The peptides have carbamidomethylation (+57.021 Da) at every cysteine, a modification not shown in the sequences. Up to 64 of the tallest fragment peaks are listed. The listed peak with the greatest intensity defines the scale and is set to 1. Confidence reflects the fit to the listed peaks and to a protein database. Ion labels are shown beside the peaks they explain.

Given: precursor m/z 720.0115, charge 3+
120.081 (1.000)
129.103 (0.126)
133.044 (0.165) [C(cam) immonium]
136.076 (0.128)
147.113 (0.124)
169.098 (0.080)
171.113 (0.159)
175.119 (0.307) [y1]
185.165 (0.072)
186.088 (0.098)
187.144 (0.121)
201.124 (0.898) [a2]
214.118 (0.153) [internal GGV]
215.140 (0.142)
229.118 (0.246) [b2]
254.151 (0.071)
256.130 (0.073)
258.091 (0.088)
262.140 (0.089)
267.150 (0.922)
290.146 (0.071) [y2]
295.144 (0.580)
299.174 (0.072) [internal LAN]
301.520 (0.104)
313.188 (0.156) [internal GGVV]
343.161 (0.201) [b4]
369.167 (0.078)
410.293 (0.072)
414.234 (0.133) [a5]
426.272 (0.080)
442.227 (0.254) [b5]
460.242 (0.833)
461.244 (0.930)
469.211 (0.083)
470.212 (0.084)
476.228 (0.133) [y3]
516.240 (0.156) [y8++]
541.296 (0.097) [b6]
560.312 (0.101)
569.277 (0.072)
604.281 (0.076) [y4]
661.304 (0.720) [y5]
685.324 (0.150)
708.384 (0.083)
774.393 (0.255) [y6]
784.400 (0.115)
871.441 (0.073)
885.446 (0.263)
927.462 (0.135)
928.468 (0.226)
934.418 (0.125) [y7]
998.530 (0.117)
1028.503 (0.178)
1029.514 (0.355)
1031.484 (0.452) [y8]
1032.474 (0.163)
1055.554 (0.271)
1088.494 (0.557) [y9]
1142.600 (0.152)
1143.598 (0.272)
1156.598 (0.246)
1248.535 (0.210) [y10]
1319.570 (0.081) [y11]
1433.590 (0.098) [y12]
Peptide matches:
1. DIGGVVLANACGPCIGQWDR, probability 99%
Calculated mass: 2157.0095 Da
Mass error: +1.4 ppm
Explained intensity: 38%
Bonds covered: 16 of 19
Precursor neutral mass: 2157.013 Da
Residues the ladder does not order: D1-I2, L7-A8
Probable second peptide in the scan: VALTGLTVAEYFR/2 at m/z 720.40, with b2 at 171.113, y6 at 784.400, y7 at 885.446, y8 at 998.530, y9 at 1055.554, y10 at 1156.598

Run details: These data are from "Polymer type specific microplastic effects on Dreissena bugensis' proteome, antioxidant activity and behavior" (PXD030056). Organism: Dreissena rostriformis bugensis. Sample details: material: digestive gland. Protease used: trypsin. Spectra were acquired on Q Exactive HF-X.